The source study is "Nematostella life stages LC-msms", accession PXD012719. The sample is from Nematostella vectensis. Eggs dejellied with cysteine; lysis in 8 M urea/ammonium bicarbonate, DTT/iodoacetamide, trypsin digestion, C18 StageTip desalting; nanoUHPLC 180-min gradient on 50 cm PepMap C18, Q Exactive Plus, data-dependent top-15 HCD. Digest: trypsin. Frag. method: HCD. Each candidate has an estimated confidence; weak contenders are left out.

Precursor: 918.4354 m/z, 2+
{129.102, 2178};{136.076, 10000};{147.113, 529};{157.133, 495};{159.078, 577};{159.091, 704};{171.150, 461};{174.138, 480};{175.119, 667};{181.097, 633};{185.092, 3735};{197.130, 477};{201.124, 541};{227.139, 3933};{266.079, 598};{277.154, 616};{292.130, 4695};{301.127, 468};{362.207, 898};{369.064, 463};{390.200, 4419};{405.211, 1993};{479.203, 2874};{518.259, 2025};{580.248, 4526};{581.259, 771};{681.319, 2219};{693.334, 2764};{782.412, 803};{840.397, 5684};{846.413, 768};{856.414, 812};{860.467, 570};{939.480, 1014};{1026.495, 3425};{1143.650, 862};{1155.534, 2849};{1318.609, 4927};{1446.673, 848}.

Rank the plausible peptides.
{"(+42.01)-ALYQYESVFITGC(+57.02)SR": "near certain"}

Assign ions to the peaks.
[(136.076, "immonium Y"), (175.119, "y1"), (227.139, "b2"), (277.154, "int(LY)"), (292.130, "int(YQ)"), (362.207, "a3"), (390.200, "b3"), (405.211, "int(LYQ)"), (479.203, "y4"), (518.259, "b4"), (580.248, "y5"), (681.319, "b5"), (693.334, "y6"), (840.397, "y7"), (939.480, "y8"), (1026.495, "y9"), (1155.534, "y10"), (1318.609, "y11"), (1446.673, "y12")]

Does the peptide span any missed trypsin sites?
No missed sites.

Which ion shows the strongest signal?
The annotation at m/z 136.076 is immonium Y, which stands for the immonium ion of tyrosine.